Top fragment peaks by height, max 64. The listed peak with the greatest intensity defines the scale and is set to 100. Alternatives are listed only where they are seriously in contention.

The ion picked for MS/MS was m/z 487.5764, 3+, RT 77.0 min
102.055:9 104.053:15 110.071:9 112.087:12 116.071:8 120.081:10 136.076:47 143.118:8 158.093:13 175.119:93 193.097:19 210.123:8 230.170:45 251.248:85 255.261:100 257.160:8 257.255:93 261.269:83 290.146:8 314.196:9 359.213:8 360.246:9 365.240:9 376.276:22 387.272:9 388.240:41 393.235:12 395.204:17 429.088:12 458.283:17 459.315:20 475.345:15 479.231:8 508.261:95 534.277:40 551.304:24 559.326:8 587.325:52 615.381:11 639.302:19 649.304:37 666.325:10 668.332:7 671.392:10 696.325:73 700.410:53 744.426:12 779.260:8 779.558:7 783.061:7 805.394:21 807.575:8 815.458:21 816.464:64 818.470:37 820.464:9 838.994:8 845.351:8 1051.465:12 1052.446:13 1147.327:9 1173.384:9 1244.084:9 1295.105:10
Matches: {"[+229.1629]-YDMGVDGYRR": 0.99}
Mods: a TMT 6/10/11-plex tag on the N-terminus; Calculated monoisotopic mass: 1459.7081 Da; Bond coverage: 6 of 9; Stretches of unproven order: V5-D6, G7-R9
Fragment annotation: b_2 = 508.261; y_1 = 175.119; b_4 = 696.325; Imm-Y = 136.076; cleaved tag = 230.170; y_4-NH3 = 534.277; y_5-NH3 = 649.304; y_4 = 551.304; y_7-NH3 = 805.394; b_3 = 639.302; Imm-M = 104.053; y_1-NH3 = 158.093; y_9-NH3 = 1051.465; b_1 = 393.235; Imm-R-NH3 = 112.087; a_1 = 365.240; y_2-NH3 = 314.196; a_4 = 668.332

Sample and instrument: Source organism: Mytilus galloprovincialis. The sample: run type: fraction series; material: gills; mixed conditions: control, solvent control (acetone) and TDCPP 10 µg/L at 7 and 28 days; extract: high pH reversed-phase peptide fraction; fraction: fraction 2. The digestion used trypsin. MS instrument: LTQ Orbitrap Elite.